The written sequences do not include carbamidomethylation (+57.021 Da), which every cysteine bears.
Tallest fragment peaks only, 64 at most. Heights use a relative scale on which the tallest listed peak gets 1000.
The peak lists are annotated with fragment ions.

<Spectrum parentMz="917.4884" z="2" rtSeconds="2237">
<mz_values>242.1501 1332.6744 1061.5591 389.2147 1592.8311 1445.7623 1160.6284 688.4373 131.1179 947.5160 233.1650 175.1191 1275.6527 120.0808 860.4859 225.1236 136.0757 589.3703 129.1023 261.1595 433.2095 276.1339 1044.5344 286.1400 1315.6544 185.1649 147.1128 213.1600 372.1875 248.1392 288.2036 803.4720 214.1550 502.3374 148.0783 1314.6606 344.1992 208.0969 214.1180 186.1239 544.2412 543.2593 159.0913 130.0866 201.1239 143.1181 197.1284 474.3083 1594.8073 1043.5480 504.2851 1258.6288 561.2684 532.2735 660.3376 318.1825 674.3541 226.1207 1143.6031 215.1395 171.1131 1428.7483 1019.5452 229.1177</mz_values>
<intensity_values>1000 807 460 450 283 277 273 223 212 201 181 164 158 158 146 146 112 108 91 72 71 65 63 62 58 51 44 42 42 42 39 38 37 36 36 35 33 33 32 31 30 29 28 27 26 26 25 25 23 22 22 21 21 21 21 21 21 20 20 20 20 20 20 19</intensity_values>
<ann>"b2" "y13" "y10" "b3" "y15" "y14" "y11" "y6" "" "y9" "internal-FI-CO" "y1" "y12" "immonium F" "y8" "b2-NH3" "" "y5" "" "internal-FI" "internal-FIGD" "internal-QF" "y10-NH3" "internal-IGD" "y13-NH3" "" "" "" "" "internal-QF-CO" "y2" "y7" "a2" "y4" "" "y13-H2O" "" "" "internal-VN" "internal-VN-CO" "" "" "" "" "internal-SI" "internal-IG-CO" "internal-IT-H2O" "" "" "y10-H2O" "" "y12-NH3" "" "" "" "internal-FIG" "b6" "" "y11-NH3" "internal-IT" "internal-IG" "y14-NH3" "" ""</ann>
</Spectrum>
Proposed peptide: IQFIGDVNSGDVSITIR
Reliability: 0.99
Could also be: none close
Mods: none
Chemical formula: C80H132N22O27
Calculated mass: 1832.9632 Da
Bonds covered: 14 of 16
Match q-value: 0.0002
Protein match: Glycoprotein A33 (GPA33, A0A8V0XYU4)
Residues: 111-127
Species: Gallus gallus

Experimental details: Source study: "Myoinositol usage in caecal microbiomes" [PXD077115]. The sample is from Gallus gallus. Sample conditions: material: enrichment culture cell pellet from caecal digesta; treatment: 13C-labelled myo-inositol, 1 mM; dose: 1 mM; time: 8 hour incubation; medium: anaerobic minimal medium, 39 °C. The proteins were cleaved with trypsin. The instrument was Q Exactive HF, and the fragmentation method was HCD.